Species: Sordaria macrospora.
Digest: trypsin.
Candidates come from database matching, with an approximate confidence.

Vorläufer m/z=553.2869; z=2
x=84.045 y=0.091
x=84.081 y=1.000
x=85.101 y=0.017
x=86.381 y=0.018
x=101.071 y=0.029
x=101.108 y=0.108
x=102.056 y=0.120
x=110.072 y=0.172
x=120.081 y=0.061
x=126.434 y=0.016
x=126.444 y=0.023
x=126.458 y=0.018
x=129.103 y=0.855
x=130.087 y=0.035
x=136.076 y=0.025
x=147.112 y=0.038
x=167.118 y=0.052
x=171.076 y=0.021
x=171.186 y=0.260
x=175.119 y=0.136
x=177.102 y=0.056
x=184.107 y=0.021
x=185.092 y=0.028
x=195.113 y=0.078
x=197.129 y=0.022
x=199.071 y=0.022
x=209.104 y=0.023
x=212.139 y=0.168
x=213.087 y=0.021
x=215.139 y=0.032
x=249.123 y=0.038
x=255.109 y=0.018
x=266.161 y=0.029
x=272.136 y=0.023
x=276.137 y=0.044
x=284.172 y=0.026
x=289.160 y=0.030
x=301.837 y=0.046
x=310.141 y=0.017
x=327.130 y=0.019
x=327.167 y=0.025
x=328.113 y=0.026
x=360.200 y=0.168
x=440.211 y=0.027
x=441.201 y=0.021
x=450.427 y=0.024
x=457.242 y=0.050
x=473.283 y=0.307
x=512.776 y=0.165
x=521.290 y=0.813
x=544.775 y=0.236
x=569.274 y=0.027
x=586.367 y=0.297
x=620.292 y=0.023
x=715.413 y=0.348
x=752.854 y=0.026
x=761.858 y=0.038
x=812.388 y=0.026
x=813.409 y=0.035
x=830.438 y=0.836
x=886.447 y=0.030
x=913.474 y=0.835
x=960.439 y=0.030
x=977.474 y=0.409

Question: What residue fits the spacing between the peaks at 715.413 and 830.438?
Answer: The gap amounts to 115.025; the matching residue is aspartate (D) at residue mass 115.027.

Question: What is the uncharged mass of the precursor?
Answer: First m/z − 1.00728, then × 2: 1104.559 Da.

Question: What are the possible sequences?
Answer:
1. KM[Oxidation]DEILANR, 99%

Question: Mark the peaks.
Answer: imm(K-NH3) at 84.081, y7 at 830.438, y8-CH4SO at 913.474, prec-CH4SO²⁺ at 521.290, y8 at 977.474, y6 at 715.413, y4 at 473.283, y5 at 586.367, prec-NH3²⁺ at 544.775, b2-CH4SO at 212.139, y3 at 360.200, y1 at 175.119, imm(E) at 102.056, a1 at 101.108, imm(E-H2O) at 84.045, b2 at 276.137, y7-NH3 at 813.409, y8-NH3 at 960.439, y2 at 289.160, b3-CH4SO at 327.167, y2-NH3 at 272.136

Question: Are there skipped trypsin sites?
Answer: Uncut after K1; total 1.

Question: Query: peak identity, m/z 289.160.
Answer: The signal at m/z 289.160 corresponds to y2, namely the last 2 residues (NR), charge 1+.